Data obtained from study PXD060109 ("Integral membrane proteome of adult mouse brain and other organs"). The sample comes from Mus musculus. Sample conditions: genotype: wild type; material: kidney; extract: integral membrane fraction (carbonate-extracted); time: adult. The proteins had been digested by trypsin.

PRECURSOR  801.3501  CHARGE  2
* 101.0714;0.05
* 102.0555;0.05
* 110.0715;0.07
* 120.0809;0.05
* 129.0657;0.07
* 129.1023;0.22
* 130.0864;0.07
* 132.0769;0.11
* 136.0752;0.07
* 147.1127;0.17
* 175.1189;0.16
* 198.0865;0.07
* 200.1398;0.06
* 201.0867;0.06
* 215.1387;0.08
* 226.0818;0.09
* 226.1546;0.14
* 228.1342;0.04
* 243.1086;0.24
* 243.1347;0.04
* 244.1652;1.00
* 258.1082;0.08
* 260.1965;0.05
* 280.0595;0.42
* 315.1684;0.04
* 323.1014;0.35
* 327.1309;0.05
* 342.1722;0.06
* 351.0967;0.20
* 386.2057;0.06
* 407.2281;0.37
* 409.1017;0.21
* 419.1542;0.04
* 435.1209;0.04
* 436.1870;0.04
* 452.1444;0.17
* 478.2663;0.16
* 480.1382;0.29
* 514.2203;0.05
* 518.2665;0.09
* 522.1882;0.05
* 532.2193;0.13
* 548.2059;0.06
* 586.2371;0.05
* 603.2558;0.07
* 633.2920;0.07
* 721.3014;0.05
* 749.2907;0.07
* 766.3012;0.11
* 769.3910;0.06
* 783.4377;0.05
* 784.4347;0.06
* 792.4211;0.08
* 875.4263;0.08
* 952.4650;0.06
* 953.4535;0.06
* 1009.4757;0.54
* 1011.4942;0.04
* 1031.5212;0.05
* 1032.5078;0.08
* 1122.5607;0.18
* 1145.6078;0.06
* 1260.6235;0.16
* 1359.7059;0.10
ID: AC[Trioxidation]GAEIGC[Carbamidomethyl]SNIAYPK, 0.85
Modified residues: trioxidation on C2 and carbamidomethylation on C8
Error: -0.3 ppm
Explained intensity: 66%
Backbone bonds with an ion: 9 of 14
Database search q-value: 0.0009
Taxon: Mus musculus
Order not shown by the fragments: A1-G3, G7-C8, S9-I11
Annotation: y1 at 147.1127, y2 at 244.1652, y3 at 407.2281, y4 at 478.2663, y7 at 792.4211, y9 at 1009.4757, y10 at 1122.5607, b3 at 280.0595, b4 at 351.0967, b5 at 480.1382, y1-H2O at 129.1023, y1-NH3 at 130.0864, y2-H2O at 226.1546, a4 at 323.1014, a5 at 452.1444, int(GA-CO) at 101.0714, int(GA) at 129.0657, int(NI-CO) at 200.1398, int(AE) at 201.0867, int(EI-CO) at 215.1387, int(NI) at 228.1342, int(EI) at 243.1347, int(GAE) at 258.1082, int(SNI) at 315.1684, int(SNIA) at 386.2057, int(C[Trioxidation]GAE) at 409.1017, Imm-E at 102.0555, Imm-Y at 136.0752